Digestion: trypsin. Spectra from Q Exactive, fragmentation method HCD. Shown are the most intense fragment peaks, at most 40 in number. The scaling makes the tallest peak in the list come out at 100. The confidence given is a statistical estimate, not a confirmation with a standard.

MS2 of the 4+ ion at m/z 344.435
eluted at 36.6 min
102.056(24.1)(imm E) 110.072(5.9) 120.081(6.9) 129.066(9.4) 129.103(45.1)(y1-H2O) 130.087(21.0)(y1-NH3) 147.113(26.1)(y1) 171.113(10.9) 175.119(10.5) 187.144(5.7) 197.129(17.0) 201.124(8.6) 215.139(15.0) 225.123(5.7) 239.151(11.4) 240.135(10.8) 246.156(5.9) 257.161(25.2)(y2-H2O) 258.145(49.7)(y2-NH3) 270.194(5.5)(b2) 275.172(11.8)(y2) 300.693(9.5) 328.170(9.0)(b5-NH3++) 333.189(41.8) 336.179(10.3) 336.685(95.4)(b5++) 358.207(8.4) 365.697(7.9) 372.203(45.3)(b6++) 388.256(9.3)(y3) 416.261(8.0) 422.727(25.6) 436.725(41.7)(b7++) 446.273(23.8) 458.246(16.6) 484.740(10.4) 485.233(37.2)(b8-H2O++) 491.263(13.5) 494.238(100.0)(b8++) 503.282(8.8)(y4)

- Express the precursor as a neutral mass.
  The expression (m/z − 1.00728) × 4 evaluates to 1373.711 Da.

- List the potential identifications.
  1) RLMRDAEDLQK: 0.99

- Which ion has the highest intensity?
  The peak at m/z 494.238 is the ion b8++, which here means the first 8 residues (RLMRDAED), charge 2+.

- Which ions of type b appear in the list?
  b2, b5, b6, b7 and b8.

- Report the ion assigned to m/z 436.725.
  m/z 436.725 is b7++: the first 7 residues (RLMRDAE), charge 2+.